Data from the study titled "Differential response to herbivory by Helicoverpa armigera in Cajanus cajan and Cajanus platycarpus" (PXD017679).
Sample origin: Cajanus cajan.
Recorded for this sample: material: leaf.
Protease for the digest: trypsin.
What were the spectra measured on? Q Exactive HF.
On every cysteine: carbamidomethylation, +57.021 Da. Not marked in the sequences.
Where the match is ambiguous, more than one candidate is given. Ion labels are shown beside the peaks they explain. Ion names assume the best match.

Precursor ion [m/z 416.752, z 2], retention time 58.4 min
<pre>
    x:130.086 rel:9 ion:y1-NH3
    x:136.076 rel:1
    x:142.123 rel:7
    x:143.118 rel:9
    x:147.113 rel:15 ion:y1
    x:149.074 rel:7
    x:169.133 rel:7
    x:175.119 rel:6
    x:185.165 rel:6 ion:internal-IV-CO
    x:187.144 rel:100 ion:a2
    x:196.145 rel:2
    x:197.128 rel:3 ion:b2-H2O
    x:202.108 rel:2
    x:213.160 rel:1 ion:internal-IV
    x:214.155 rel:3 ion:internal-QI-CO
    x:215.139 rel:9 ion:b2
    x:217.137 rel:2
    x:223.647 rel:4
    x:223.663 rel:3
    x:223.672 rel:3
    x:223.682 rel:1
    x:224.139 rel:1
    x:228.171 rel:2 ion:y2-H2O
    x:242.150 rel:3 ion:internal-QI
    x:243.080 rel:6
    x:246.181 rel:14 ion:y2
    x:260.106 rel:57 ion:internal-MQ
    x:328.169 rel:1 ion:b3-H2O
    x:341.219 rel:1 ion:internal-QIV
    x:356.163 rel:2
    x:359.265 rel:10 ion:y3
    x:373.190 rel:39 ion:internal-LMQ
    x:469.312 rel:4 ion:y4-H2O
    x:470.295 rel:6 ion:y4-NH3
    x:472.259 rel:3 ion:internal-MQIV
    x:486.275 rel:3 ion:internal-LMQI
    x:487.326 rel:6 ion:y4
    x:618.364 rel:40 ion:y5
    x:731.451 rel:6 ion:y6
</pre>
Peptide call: TLMQIVK (near certain, 99%)
Calculated mass: 831.4888 Da
Explained intensity: 84%
Backbone bonds with an ion: 6 of 6
Neutral mass: 831.489 Da